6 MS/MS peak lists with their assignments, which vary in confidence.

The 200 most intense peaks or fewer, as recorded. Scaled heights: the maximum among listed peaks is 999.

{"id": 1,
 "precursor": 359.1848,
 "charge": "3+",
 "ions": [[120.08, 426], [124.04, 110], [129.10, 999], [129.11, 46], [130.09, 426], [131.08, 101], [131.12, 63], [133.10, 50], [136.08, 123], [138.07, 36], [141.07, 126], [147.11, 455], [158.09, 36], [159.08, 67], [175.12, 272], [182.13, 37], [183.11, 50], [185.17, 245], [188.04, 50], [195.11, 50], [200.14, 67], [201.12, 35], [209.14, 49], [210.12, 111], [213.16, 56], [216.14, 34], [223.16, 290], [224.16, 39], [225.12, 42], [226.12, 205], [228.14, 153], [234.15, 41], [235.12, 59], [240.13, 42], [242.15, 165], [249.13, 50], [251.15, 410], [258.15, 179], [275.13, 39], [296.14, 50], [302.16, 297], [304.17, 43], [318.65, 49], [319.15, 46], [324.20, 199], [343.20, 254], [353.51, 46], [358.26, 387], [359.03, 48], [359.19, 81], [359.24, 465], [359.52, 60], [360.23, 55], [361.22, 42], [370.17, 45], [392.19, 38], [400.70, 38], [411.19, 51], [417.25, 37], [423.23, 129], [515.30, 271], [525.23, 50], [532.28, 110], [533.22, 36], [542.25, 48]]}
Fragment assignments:
| m/z | ion |
|---|---|
| 147.11 | y1 |
| 423.23 | y3 |
| 251.15 | b2 |
| 411.19 | b3 |
| 525.23 | b4 |
| 400.70 | b6^2 |
| 129.10 | y1-H2O |
| 130.09 | y1-NH3 |
| 258.15 | y2-H2O |
| 318.65 | b5-NH3^2 |
| 392.19 | b6-NH3^2 |
| 223.16 | a2 |
| 353.51 | precursor-NH3^3 |
| 359.19 | precursor^3 |
| 120.08 | Imm-F |
| 224.16 | a2 M+1 |
| 359.52 | precursor^3 M+1 |
Possible identities:
- HLC[+57.0215]NKFEK 85%
Chemical formula: C47H74N14O13S
Matched intensity: 43%
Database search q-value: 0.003
Measured neutral mass: 1074.533 Da

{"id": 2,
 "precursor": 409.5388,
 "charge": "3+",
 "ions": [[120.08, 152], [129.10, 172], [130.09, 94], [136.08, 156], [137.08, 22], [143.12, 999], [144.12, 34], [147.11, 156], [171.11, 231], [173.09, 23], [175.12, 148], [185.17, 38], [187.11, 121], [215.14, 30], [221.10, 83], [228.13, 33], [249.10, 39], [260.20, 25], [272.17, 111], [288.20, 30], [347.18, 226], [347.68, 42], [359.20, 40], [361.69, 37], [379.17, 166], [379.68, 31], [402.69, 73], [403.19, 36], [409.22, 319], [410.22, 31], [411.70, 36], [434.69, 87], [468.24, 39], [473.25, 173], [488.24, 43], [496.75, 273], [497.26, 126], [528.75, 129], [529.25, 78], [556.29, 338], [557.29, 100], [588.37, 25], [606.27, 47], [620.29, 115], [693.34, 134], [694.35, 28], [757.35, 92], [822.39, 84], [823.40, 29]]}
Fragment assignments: -
Possible identities: no confident match
Measured neutral mass: 1225.595 Da

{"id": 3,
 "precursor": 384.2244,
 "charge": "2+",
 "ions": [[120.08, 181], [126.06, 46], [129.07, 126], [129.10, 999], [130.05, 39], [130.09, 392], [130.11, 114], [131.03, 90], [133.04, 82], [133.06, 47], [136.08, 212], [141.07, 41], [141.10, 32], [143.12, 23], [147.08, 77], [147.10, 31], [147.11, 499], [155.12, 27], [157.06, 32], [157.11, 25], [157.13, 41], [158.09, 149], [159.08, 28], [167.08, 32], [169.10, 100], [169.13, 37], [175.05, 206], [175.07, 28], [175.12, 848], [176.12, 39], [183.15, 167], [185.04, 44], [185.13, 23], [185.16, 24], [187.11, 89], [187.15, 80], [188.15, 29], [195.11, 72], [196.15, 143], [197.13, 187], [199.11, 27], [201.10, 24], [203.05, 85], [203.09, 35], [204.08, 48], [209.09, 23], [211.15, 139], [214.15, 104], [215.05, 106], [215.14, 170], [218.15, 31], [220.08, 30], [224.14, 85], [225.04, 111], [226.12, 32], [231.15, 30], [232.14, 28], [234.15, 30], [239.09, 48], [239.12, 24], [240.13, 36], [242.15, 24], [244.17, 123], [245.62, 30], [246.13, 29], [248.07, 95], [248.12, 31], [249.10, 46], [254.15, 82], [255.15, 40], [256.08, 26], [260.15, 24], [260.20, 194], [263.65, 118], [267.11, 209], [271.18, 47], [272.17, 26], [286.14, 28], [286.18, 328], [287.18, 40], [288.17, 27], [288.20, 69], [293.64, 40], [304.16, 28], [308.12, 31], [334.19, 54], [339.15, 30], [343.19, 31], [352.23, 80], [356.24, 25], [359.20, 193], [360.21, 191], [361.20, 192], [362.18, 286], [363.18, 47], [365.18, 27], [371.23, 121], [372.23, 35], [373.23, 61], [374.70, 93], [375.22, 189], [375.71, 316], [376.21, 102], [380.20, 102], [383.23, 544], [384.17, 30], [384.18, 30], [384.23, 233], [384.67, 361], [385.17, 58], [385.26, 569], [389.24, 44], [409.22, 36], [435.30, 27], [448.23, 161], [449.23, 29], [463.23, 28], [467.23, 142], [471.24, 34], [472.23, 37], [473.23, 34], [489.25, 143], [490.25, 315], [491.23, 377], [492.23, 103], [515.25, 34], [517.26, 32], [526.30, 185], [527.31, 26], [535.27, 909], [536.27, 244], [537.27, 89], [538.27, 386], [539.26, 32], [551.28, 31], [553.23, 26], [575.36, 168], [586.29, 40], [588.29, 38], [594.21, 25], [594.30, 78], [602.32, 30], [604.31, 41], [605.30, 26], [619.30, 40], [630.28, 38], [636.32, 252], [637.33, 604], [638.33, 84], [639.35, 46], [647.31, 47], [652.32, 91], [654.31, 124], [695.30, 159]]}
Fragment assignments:
| m/z | ion |
|---|---|
| 147.11 | y1 |
| 260.20 | y2 |
| 389.24 | y3 |
| 263.65 | y4^2 |
| 129.07 | b2 |
| 129.10 | y1-H2O |
| 130.09 | y1-NH3 |
| 371.23 | y3-H2O |
| 224.14 | b3-H2O |
| 490.25 | b5-H2O |
| 245.62 | b5-H2O^2 |
| 214.15 | a3 |
| 375.22 | precursor-H2O^2 |
| 375.71 | precursor-NH3^2 |
| 362.18 | internal LHE-H2O |
| 380.20 | internal LHE |
| 130.11 | y1-H2O M+1 |
| 363.18 | internal LHE-H2O M+1 |
| 376.21 | precursor-NH3^2 M+1 |
Possible identities:
- GALHELK 75%
Measured neutral mass: 766.434 Da

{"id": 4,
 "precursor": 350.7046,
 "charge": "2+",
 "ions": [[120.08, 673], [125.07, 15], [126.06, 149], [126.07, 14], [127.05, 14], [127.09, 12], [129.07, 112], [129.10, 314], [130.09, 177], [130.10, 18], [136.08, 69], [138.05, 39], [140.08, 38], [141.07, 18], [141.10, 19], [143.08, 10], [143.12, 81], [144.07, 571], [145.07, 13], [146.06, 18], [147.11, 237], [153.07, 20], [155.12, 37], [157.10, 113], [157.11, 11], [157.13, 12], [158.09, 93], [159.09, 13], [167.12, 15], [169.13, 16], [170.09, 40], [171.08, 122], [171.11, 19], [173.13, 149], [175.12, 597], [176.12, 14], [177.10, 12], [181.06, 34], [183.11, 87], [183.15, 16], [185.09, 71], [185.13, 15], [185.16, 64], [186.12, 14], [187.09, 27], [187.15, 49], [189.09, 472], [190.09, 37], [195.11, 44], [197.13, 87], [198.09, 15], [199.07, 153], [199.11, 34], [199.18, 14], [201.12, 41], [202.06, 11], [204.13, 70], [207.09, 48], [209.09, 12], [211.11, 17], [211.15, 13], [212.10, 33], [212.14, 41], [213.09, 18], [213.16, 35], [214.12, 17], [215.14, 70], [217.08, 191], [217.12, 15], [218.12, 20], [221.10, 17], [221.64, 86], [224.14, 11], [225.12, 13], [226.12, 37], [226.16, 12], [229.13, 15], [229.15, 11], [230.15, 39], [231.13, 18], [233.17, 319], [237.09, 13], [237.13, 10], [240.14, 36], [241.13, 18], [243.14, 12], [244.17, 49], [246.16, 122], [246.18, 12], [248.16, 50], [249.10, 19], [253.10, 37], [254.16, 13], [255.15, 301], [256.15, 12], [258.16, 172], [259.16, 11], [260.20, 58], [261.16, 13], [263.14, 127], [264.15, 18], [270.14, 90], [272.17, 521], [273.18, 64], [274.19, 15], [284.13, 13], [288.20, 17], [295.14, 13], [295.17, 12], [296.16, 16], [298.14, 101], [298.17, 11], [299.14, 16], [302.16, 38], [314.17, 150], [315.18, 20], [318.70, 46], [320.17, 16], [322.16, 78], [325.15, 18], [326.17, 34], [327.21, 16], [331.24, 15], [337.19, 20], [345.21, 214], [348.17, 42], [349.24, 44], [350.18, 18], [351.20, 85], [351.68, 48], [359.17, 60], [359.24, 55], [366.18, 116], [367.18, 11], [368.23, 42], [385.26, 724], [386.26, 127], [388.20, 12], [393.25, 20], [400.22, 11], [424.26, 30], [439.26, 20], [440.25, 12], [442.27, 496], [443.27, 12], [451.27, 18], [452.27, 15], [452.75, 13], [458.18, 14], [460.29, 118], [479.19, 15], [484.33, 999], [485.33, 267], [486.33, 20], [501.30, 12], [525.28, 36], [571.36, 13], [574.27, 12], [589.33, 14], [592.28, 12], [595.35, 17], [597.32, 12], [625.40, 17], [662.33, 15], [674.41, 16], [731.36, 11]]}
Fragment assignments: -
Possible identities: no peptide assigned
Measured neutral mass: 699.395 Da

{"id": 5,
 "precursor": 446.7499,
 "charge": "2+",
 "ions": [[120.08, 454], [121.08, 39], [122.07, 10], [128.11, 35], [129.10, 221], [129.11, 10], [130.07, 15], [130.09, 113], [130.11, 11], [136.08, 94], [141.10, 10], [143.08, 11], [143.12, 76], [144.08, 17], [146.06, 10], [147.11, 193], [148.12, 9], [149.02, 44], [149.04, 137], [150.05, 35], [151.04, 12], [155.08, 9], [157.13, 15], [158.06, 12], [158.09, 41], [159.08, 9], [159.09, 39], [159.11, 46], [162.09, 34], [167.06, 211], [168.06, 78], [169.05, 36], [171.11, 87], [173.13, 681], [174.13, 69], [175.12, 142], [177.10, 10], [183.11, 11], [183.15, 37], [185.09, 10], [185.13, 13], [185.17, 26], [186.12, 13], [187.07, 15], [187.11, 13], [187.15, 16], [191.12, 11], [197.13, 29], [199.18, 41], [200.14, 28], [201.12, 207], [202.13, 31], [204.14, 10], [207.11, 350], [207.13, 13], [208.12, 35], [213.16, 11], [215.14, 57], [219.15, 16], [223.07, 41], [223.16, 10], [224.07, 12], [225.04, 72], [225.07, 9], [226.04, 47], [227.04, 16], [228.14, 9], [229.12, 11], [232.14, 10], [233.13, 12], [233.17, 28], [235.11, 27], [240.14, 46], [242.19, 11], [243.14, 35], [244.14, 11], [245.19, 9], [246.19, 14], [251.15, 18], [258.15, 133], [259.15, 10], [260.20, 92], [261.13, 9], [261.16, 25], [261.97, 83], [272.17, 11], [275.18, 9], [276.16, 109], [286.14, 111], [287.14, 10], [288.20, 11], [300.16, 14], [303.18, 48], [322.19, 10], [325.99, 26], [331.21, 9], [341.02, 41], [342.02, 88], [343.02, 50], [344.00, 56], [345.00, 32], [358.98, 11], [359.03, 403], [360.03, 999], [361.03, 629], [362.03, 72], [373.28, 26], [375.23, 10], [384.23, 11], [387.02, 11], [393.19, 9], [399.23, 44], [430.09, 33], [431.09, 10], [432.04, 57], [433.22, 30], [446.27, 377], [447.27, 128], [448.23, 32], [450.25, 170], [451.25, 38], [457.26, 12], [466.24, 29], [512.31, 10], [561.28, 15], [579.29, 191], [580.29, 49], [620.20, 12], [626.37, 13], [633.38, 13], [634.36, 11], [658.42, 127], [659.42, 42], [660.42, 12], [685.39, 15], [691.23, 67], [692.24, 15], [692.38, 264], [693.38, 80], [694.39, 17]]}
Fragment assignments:
| m/z | ion |
|---|---|
| 175.12 | y1 |
| 303.18 | y3 |
| 450.25 | y4 |
| 579.29 | y5 |
| 692.38 | y6 |
| 201.12 | b2 |
| 158.09 | y1-NH3 |
| 433.22 | y4-NH3 |
| 561.28 | y5-H2O |
| 183.11 | b2-H2O |
| 173.13 | a2 |
| 120.08 | Imm-F |
| 129.11 | Imm-R |
| 121.08 | Imm-F M+1 |
| 174.13 | a2 M+1 |
| 202.13 | b2 M+1 |
| 451.25 | y4 M+1 |
| 580.29 | y5 M+1 |
| 693.38 | y6 M+1 |
| 694.39 | y6 M+2 |
Possible identities:
- SLLEFGAR 80%
Measured neutral mass: 891.485 Da

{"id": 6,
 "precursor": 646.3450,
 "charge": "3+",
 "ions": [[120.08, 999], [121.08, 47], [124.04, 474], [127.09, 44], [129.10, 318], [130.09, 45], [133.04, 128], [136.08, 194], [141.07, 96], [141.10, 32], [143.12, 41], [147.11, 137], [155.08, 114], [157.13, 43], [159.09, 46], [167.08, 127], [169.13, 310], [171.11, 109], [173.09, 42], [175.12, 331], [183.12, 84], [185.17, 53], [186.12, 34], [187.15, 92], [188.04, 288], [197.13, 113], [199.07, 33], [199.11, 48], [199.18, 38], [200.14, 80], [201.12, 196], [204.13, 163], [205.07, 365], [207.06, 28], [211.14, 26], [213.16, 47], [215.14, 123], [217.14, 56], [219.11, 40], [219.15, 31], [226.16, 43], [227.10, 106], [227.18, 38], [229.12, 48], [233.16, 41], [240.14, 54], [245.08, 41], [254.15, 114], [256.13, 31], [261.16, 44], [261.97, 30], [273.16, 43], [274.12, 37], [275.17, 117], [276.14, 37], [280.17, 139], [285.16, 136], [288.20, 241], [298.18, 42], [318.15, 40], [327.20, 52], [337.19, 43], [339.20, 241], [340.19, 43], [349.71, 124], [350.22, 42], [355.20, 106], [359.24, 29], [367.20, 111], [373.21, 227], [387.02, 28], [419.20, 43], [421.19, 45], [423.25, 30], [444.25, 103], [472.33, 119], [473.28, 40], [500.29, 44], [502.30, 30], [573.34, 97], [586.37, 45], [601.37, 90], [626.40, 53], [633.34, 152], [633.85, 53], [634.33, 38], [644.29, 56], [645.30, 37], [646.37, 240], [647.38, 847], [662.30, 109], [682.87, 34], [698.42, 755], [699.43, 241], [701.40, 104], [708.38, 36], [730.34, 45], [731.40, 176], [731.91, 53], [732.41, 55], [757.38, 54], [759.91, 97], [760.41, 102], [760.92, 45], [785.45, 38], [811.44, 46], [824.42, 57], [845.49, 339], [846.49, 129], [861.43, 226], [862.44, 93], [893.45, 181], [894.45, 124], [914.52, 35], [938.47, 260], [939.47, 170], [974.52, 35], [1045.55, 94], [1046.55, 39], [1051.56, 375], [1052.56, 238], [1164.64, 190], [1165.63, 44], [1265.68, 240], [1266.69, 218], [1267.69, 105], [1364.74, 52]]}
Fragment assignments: -
Possible identities: no reliable match
Measured neutral mass: 1936.013 Da

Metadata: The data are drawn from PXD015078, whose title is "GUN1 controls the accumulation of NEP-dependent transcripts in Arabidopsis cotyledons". Organism(s): Arabidopsis thaliana. Protease: trypsin. Spectrometer: Q Exactive.